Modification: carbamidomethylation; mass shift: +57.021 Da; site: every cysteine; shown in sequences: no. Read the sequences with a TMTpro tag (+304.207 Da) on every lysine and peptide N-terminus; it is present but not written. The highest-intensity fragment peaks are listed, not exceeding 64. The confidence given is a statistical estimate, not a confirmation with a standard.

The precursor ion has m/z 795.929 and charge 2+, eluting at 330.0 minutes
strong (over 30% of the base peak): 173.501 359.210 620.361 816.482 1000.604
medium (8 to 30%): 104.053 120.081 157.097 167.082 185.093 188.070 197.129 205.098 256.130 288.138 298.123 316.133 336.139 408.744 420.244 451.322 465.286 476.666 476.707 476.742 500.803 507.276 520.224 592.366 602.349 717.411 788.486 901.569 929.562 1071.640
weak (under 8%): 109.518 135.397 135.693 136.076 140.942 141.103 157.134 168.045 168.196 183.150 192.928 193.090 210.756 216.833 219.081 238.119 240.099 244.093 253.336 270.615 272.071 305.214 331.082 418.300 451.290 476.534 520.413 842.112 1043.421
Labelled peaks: {"y_1": 205.098, "y_2": 336.139, "y_4": 520.224, "b_1": 420.244, "b_2": 507.276, "b_3": 620.361, "b_4": 717.411, "b_5": 816.482, "b_6": 929.562, "b_7": 1000.604, "b_8": 1071.640, "b_3-H2O": 602.349, "a_3": 592.366, "a_5": 788.486, "a_6": 901.569, "PS-CO internal": 157.097, "PS-H2O internal": 167.082, "PS internal": 185.093, "PV internal": 197.129, "SM internal": 219.081, "APS-H2O internal": 238.119, "APS internal": 256.130, "PSM-H2O internal": 298.123, "PSM internal": 316.133, "M immonium": 104.053, "whole tag": 305.214}
Candidates, best first: {"DSLPVIAAPSMW": 0.99}
Modifications: only the fixed ones
Elemental formula: C67[13C]7H116N14[15N]2O20S
Calculated monoisotopic mass: 1589.8448 Da
Bonds covered: 10 of 11
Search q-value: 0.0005
Protein match: Golgi resident protein GCP60 (Acbd3, Q8BMP6)
Position in protein: 361-372

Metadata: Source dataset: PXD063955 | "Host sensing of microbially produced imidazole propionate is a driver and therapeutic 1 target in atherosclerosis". The biological source of the sample is Mus musculus. Enzyme: trypsin. Instrument and fragmentation method: Orbitrap Fusion, HCD.